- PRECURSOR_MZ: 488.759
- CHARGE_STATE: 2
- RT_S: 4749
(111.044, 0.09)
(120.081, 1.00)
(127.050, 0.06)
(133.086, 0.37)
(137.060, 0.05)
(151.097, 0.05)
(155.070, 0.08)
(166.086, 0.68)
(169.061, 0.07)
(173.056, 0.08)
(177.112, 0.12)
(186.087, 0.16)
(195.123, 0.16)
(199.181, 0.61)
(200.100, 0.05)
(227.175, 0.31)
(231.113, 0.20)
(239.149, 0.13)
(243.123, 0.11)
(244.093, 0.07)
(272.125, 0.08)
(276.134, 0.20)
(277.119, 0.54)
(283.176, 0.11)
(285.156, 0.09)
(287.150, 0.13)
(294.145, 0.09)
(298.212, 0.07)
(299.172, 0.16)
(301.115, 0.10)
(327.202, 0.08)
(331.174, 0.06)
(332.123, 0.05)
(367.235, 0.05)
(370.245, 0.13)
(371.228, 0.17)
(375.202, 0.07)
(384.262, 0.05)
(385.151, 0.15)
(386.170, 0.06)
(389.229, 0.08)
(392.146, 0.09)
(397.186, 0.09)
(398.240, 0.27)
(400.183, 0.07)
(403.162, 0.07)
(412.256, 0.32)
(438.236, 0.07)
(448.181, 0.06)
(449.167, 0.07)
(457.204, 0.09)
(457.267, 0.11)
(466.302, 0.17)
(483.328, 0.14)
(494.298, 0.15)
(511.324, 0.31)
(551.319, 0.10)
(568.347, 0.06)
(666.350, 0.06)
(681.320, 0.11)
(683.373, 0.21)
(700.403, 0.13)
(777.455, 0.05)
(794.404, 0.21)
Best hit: ILANVGDQF
Probability correct: 0.99
Mods: none
Formula: C44H69N11O14
Calculated monoisotopic mass: 975.5025 Da
Matched intensity: 65%
Backbone bonds with an ion: 7 of 8
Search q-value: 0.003
From protein: Lysine-specific demethylase 3B (KDM3B, Q7LBC6)
Position in protein: 990-998
Species: Homo sapiens
Measured neutral mass: 975.503 Da
Order taken from the database: none
Peak identities: 120.08 -> immonium F, 166.09 -> y1, 199.18 -> a2, 277.12 -> y2-NH3, 412.26 -> b4, 227.18 -> b2, 511.32 -> b5, 398.24 -> internal LANV, 794.40 -> b8-NH3, 683.37 -> b7, 276.13 -> y2-H2O, 299.17 -> internal LAN, 186.09 -> internal AN, 494.30 -> b5-NH3, 483.33 -> a5, 551.32 -> b6-NH3, 301.12 -> internal GDQ, 285.16 -> internal ANV, 294.15 -> y2, 392.15 -> y3-NH3, 272.13 -> internal VGD, 173.06 -> internal GD, 400.18 -> internal VGDQ, 244.09 -> internal DQ, 449.17 -> y4-NH3, 298.21 -> b3, 448.18 -> y4-H2O, 666.35 -> b7-NH3, 386.17 -> internal NVGD, 568.35 -> b6, 384.26 -> a4

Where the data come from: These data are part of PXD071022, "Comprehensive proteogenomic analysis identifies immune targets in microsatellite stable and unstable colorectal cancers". The sample was obtained from Homo sapiens. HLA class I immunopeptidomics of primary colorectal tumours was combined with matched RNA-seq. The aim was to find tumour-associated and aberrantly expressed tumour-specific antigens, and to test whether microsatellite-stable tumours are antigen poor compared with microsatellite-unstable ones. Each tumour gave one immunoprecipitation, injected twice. The sample: material: primary tumor tissue (colon); clinical group: colorectal adenocarcinoma; extract: HLA class I peptides (W6/32 immunoprecipitation). Note that the peptides were measured with no protease digestion. Acquisition was done on Orbitrap Ascend.